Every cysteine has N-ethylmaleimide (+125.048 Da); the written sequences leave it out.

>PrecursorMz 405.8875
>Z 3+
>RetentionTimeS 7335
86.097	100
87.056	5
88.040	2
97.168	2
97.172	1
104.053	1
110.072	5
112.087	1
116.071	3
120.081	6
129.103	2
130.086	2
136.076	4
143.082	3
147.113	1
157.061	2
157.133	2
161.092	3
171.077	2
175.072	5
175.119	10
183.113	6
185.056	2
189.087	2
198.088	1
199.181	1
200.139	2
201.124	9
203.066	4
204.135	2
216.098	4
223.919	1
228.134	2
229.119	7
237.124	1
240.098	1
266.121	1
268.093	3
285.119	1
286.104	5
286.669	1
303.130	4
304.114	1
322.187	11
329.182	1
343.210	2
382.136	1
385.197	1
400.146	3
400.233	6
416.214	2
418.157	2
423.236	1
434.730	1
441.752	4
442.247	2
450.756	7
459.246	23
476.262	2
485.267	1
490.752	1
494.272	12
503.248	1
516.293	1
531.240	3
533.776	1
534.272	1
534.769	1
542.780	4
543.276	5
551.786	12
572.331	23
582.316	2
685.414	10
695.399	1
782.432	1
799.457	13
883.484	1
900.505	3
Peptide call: IDSTNLLHFR - 99%
Molecular formula: C54H86N16O16 | Theoretical neutral mass: 1214.6408 Da | Intensity explained: 85% | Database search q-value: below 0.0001 | Precursor neutral mass: 1214.641 Da | Order taken from the database: none
Ion assignments: 86.097: imm L/I, 87.056: imm N, 88.040: imm D, 110.072: imm H, 112.087: imm R-NH3, 120.081: imm F, 161.092: int. ST-CO, 171.077: int. ST-H2O, 175.072: int. DS-CO, 175.119: y_1, 185.056: int. DS-H2O, 189.087: int. ST, 198.088: int. TN-H2O, 200.139: int. NL-CO, 201.124: a_2, 203.066: int. DS, 216.098: int. TN, 228.134: int. NL, 229.119: b_2, 285.119: int. STN-H2O, 286.104: int. DST-H2O, 286.669: y_4^2, 303.130: int. STN, 304.114: int. DST, 322.187: y_2, 329.182: int. TNL, 343.210: y_5^2, 400.233: y_6^2, 416.214: int. STNL, 418.157: int. DSTN, 441.752: y_7-H2O^2, 442.247: y_7-NH3^2, 450.756: y_7^2, 459.246: y_3, 485.267: y_8-H2O^2, 494.272: y_8^2, 503.248: a_5, 531.240: b_5, 542.780: y_9-H2O^2, 543.276: y_9-NH3^2, 551.786: y_9^2, 572.331: y_4, 685.414: y_5, 782.432: y_6-NH3, 799.457: y_6, 883.484: y_7-NH3, 900.505: y_7

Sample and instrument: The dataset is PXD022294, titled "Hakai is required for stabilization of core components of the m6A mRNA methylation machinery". Organism: Drosophila melanogaster. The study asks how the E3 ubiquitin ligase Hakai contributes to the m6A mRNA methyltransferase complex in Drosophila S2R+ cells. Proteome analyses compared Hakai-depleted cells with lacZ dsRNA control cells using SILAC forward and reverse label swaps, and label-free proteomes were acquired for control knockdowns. Conditions of this sample: strain: S2R+; material: cells; genotype: control knockdown (lacZ dsRNA). Proteins were cut into peptides with trypsin. Acquired on Q Exactive Plus with HCD.